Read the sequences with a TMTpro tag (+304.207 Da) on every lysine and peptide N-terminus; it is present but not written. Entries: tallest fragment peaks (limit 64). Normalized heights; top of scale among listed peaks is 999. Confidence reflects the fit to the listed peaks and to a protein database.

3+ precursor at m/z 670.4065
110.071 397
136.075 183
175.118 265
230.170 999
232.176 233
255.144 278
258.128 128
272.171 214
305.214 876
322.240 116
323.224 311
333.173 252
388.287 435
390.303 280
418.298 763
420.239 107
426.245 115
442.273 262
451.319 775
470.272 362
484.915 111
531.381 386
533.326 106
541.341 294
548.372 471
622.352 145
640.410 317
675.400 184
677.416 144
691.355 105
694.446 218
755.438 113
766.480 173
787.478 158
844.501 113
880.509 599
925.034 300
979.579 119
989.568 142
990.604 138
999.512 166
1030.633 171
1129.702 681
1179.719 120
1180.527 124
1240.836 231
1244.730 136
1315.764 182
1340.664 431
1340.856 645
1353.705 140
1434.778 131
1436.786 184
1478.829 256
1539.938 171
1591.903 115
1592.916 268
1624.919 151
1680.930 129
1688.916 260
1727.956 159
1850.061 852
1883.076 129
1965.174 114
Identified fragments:
  175.118 y1 +R
  272.171 y2 +P
  470.272 y4 +PT
  1030.633 y6 +QK
  1129.702 y7 +V
  1244.730 y8 +D
  1315.764 y9 +A
  1478.829 y10 +Y
  1591.903 y11 +L
  418.298 b1 +L
  531.381 b2 +L
  694.446 b3 +Y
  880.509 b5 +AD
  979.579 b6 +V
  1539.938 b8 +QK
  255.144 y2-17
  390.303 a1
  136.075 imm Y
  305.214 cleaved tag
Proposed sequence: LLYADVQKPTPR, 99%
Molecular formula: C80[13C]14H155N19[15N]4O24 | Calculated mass: 2008.1966 Da | Matched intensity: 35% | Backbone bonds with an ion: 9 of 11 | From protein: Sodium channel protein type 7 subunit alpha (Scn7a, B1AYL1) | Protein's organism: Mus musculus | Neutral mass: 2008.198 Da | Order taken from the database: Q7-K8, P9-T10

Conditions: The sample derives from Mus musculus. Conditions of this sample: strain: C57BL/6J; genotype: wild type; mixed in run: ages 6, 15, 24 and 30 months. Protein digestion was performed with trypsin. The peptides were measured on Orbitrap Fusion Lumos.